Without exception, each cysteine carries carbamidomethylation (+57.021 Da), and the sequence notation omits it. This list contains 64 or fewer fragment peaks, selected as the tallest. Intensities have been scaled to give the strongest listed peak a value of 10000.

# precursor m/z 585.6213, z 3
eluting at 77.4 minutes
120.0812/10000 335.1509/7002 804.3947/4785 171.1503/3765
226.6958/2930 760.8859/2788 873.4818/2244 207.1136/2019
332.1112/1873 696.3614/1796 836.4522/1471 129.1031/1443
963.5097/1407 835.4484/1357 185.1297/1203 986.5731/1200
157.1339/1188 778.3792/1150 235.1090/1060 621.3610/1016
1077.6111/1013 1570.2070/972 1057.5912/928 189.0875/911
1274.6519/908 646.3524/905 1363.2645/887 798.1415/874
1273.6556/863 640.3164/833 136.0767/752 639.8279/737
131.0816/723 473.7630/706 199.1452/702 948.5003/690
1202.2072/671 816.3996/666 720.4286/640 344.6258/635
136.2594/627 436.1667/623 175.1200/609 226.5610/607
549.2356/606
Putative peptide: FSELTRPEFVVDCR
P(correct): 0.99
Modified residues: only the fixed ones | Theoretical neutral mass: 1753.8458 Da | Precursor error: -2.1 ppm | Explained intensity: 50% | Bond coverage: 6 of 13 | Protein match: Nucleolar pre-ribosomal-associated protein 1 (URB1, O60287) | Species: Homo sapiens | Precursor neutral mass: 1753.842 Da | Specificity: one end was not made by the enzyme
Assignments:
mz,ion
175.12,y1+
335.15,y2+
639.83,y10++
696.36,y11++
760.89,y12++
804.39,y13++
235.11,b2+
207.11,a2+
171.15,internal-VV-CO
199.15,internal-VV
120.08,F immonium

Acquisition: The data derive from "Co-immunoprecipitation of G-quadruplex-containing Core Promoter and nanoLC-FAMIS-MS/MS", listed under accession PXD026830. Taxon: Homo sapiens. The sample: strain: HEK293T; material: nuclear extract; extract: pull-down with biotinylated G4-containing core promoter DNA; treatment: vehicle (DMSO). Protease for the digest: trypsin. Spectra were recorded on Orbitrap Exploris 480 using HCD fragmentation.